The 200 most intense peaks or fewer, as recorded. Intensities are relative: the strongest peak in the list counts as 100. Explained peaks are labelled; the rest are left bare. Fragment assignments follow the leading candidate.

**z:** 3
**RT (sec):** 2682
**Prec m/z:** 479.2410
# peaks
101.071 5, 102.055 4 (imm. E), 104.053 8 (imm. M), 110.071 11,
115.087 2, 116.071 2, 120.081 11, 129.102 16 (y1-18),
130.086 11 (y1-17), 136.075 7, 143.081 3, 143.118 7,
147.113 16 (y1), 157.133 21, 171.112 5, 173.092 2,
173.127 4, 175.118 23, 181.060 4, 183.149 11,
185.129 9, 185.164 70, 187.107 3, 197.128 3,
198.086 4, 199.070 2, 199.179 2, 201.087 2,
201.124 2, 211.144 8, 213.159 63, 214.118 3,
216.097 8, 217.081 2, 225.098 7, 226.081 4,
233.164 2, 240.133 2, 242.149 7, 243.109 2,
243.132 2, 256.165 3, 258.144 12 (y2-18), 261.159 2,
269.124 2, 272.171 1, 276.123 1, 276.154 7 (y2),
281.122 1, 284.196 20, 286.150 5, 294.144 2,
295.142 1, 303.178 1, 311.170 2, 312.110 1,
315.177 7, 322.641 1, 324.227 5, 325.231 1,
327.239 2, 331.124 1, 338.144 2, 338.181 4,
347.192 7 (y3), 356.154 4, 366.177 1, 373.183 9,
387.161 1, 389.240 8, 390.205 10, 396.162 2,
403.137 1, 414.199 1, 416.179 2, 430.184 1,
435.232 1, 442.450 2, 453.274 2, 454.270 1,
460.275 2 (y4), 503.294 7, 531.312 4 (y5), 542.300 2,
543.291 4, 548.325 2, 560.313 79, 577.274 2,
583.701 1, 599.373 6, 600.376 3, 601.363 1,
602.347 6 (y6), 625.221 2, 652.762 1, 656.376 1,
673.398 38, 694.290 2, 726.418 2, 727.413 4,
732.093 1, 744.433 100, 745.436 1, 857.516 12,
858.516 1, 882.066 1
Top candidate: MSEGGISTAAAIAEK
Estimated probability: 90%
Other contenders: none in contention
Modified residues: none
Molecular formula: C59H102N16O23S
Theoretical neutral mass: 1434.7024 Da
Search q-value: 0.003
From protein: Ion-translocating oxidoreductase complex subunit D (rnfD, A0AA87NS47)
Protein positions: 167-181
Precursor neutral mass: 1434.701 Da
Likely also present: VLAIGISQR/2 at m/z 478.80, with y1 175.118, b2 213.159, b3 284.196, y2 303.178, y3 390.205, y4 503.294, y5 560.313, y6 673.398, y7 744.433, y8 857.516

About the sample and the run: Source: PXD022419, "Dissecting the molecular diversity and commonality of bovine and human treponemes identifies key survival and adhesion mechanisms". Sample conditions: material: cell pellet. The digest was prepared with trypsin. What were the spectra measured on? Q Exactive.